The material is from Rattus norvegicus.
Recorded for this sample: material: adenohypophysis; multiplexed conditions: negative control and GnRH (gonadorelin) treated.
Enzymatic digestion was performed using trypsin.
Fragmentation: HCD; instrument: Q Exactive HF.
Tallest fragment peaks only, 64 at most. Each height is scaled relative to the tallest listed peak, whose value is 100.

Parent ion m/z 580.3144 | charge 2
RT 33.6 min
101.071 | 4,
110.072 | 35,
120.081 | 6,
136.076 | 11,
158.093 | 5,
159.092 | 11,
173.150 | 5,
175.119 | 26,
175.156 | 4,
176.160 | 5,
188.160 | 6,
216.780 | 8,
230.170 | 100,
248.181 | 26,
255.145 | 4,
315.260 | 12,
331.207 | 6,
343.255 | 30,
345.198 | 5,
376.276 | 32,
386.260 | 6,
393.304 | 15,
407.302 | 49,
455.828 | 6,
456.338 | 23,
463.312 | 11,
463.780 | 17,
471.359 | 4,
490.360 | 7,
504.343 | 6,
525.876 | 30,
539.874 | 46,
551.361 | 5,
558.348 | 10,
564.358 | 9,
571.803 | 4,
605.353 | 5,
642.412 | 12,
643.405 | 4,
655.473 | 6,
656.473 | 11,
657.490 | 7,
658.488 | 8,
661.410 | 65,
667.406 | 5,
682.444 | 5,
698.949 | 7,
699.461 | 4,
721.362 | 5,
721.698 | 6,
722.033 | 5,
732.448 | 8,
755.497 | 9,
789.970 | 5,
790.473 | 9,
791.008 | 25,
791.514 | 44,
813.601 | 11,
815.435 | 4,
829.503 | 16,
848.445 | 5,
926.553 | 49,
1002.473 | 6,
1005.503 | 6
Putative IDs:
- [TMT6plex]-DFIWGHR (probable, 90%)
Modifications: a TMT 6/10/11-plex tag on the N-terminus
Precursor error: +0.5 ppm
Explained intensity: 22%
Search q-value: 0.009
From protein: GDP-fucose protein O-fucosyltransferase 2 (Pofut2, D3ZUN5)
Position in protein: 411-417
Organism: Rattus norvegicus
Residues the ladder does not order: F2-I3, W4-G5
Fragment matches: y1 (175.119) | y6 (815.435) | b1 (345.198) | b3 (605.353) | b5 (848.445) | y1-NH3 (158.093) | precursor-NH3++ (571.803) | H immonium (110.072) | F immonium (120.081) | W immonium (159.092) | cleaved tag (230.170)